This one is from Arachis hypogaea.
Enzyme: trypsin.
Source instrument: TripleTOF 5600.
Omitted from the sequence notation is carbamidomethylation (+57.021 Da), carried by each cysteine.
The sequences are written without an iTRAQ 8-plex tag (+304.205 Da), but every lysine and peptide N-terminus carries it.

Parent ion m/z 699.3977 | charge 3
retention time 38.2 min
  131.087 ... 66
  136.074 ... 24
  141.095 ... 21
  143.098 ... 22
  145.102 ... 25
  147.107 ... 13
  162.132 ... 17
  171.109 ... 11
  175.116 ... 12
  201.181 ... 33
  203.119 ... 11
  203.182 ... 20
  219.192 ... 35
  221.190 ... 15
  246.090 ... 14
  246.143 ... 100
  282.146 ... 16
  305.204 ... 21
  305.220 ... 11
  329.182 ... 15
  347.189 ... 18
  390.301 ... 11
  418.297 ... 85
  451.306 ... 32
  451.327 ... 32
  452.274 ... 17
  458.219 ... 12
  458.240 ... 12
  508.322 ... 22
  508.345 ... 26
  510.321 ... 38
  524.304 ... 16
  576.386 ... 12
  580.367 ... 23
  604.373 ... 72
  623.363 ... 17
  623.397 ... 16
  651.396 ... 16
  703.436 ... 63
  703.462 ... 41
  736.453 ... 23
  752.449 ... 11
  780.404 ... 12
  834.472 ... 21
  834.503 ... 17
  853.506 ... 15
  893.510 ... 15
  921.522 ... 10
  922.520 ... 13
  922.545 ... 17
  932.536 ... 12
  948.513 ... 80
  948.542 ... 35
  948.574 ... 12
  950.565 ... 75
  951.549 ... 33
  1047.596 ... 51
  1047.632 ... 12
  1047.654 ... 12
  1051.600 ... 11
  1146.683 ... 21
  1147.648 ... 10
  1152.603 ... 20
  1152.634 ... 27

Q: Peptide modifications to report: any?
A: No, none to report.

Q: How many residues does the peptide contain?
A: Number of residues: 13.

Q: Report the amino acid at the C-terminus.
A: That is lysine (K).

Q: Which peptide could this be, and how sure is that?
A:
1. LWVMNVVPTTAEK	99%

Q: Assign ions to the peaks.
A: a1 390.301, b1 418.297, y1 451.327, a2 576.386, y2 580.367, b2 604.373, y9-NH3^2 623.363, y3 651.396, b3 703.436, y4 752.449, b4 834.472, y5 853.506, y6-H2O 932.536, b5 948.542, y6 950.565, b6 1047.596, b7 1146.683

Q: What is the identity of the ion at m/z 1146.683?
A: The peak at m/z 1146.683 belongs to b7, i.e. the first 7 residues (LWVMNVV), charge 1+.

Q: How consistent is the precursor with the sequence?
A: m/z (calc) = 699.4060; error = -11.8 ppm.

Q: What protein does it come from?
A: Methyltransferase (Ahy_B03g062566, A0A444ZUP3), residues 478 to 490 (shared; other genes: 3).